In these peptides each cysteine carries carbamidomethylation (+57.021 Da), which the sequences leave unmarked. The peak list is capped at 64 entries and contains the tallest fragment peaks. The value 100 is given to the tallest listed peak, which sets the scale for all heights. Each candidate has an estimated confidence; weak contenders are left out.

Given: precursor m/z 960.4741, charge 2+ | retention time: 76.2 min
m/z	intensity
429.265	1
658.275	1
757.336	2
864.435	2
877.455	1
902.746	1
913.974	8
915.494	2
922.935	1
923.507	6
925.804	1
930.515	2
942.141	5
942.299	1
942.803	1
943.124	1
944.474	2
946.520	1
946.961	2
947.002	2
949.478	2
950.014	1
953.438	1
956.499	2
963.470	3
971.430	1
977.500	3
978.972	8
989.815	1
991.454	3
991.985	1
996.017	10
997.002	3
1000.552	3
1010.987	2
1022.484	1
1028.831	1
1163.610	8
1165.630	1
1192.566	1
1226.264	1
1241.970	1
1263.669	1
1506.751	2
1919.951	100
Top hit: DLNADEVYAPVIDMLNK [90%]
Molecular formula: C84H134N20O29S | Bond coverage: 5 of 16 | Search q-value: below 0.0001 | Observed mass: 1918.934 Da
Fragment annotation: [(1000.552, "y9"), (1163.610, "y10"), (1506.751, "y13"), (658.275, "b6"), (757.336, "b7"), (991.454, "b9"), (1919.951, "precursor")]

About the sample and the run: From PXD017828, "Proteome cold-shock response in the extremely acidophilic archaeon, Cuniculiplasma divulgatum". organism=Cuniculiplasma divulgatum. Sample details: strain: S5 (JCM 30642T); material: cells; medium: modified DSMZ medium 88. Protease used: trypsin.